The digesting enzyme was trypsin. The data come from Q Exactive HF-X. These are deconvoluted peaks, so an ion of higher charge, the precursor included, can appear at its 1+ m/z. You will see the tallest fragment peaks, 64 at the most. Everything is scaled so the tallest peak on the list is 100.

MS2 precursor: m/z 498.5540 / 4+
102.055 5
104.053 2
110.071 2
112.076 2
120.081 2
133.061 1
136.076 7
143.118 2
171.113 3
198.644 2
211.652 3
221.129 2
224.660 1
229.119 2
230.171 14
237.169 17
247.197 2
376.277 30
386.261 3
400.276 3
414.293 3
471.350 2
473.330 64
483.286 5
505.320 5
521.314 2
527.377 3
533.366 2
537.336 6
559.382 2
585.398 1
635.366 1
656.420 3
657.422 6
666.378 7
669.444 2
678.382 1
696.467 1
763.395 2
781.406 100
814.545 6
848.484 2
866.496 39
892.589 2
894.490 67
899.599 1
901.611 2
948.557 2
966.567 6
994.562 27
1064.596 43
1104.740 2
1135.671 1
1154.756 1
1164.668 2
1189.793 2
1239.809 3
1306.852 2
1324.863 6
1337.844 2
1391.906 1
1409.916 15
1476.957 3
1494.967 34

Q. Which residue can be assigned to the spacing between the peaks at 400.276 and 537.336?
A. Gap 137.060: histidine (H), residue mass 137.059.

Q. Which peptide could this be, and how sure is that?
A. [TMT6plex]-AVHEDIVAVELLPK[TMT6plex] (0.99)

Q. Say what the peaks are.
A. 102.055: imm(E), 110.071: imm(H), 143.118: internal-VA-CO, 171.113: internal-VA, 229.119: internal-DI, 230.171: intact tag, 237.169: y2++, 376.277: y1+, 400.276: b2+, 473.330: y2+, 537.336: b3+, 666.378: b4+, 763.395: b5-H2O+, 781.406: b5+, 866.496: a6+, 894.490: b6+, 1064.596: b8+

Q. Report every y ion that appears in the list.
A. y1 and y2.

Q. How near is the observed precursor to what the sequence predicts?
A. We calculate m/z 498.5540, so the error is 0.0 ppm.

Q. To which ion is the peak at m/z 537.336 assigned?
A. m/z 537.336 is due to b3+, that is, the first 3 residues (AVH), charge 1+.